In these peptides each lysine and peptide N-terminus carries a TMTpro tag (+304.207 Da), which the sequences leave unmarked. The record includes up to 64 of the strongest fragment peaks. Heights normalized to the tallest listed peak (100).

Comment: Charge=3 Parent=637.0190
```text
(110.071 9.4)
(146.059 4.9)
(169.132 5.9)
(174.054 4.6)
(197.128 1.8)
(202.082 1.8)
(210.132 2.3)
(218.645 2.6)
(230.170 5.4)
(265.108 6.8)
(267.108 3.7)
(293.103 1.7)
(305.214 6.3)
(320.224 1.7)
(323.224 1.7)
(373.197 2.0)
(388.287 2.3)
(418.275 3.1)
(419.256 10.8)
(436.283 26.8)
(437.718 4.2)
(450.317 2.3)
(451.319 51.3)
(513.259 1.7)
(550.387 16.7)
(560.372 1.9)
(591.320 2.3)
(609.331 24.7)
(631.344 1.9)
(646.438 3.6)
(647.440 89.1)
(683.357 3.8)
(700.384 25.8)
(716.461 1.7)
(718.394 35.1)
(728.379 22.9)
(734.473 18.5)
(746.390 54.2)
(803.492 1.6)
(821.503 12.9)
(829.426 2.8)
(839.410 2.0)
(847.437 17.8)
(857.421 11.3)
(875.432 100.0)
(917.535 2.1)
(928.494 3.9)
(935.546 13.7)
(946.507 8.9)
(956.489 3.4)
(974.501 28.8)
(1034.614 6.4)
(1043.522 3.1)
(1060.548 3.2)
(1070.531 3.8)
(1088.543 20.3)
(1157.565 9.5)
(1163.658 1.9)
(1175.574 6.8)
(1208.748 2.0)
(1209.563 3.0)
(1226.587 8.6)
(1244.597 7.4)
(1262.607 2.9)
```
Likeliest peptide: NW[Trp->Kynurenin]HEVNSSPVK
Reliability: 90%
Formula: C72[13C]14H135N19[15N]4O25; Precursor error: +0.1 ppm; Share of listed intensity explained: 82%; Backbone bonds with an ion: 10 of 10; Observed mass: 1908.035 Da; Order not fixed by the main ion series: none
Peak identities:
- b4, 875.432
- y3, 647.440
- b3, 746.390
- y1, 451.319
- a3, 718.394
- b5, 974.501
- b2, 609.331
- b3-H2O, 728.379
- b6, 1088.543
- y4, 734.473
- a4, 847.437
- y2, 550.387
- y6, 935.546
- y5, 821.503
- b4-H2O, 857.421
- b1, 419.256
- b7-H2O, 1157.565
- imm. H, 110.071
- a5, 946.507
- b8-H2O, 1244.597
- b7, 1175.574
- y7, 1034.614
- cleaved tag, 305.214
- PV-CO internal, 169.132
- b6-H2O, 1070.531
- HE internal, 267.108
- b5-H2O, 956.489
- a6, 1060.548
- b8, 1262.607
- b2-H2O, 591.320
- y6-H2O, 917.535
- y8, 1163.658
- parent-NH3 3+, 631.344
- PV internal, 197.128
- NS internal, 202.082
- y4-H2O, 716.461
- y5-H2O, 803.492

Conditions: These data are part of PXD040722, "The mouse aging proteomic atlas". The material is from Mus musculus. Sample details: strain: C57BL/6J; genotype: wild type; mixed in run: ages 6, 15, 24 and 30 months. Digestion enzyme: trypsin. MS instrument: Orbitrap Fusion Lumos.